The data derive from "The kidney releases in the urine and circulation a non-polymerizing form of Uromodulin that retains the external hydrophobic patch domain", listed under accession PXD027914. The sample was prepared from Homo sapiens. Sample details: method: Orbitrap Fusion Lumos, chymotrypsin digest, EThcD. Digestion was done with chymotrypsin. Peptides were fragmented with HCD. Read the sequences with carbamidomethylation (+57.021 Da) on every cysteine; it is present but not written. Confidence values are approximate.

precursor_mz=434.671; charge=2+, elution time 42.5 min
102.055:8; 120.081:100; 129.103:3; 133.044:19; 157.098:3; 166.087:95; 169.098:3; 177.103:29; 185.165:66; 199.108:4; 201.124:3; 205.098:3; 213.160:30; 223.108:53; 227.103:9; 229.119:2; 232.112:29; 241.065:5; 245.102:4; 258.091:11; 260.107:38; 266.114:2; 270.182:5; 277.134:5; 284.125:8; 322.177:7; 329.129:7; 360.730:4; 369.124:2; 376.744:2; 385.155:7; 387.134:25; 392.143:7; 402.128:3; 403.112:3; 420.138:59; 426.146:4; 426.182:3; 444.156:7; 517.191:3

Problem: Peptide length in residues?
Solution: Peptide length = 7 residues.

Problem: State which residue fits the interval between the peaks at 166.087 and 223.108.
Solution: The gap is 57.021, which matches glycine (G), residue mass 57.021.

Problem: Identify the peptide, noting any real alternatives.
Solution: CVCPEGF
Assignment confidence: 0.99

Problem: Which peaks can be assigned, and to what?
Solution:
102.055: imm(E)
120.081: imm(F)
133.044: a1
166.087: y1
199.108: PE-CO internal
205.098: y2-H2O
223.108: y2
227.103: PE internal
232.112: a2
258.091: CP internal
260.107: b2
266.114: PEG-H2O internal
284.125: PEG internal
369.124: CPE-H2O internal
387.134: CPE internal
392.143: a3
402.128: b3-H2O
420.138: b3
444.156: CPEG internal
517.191: b4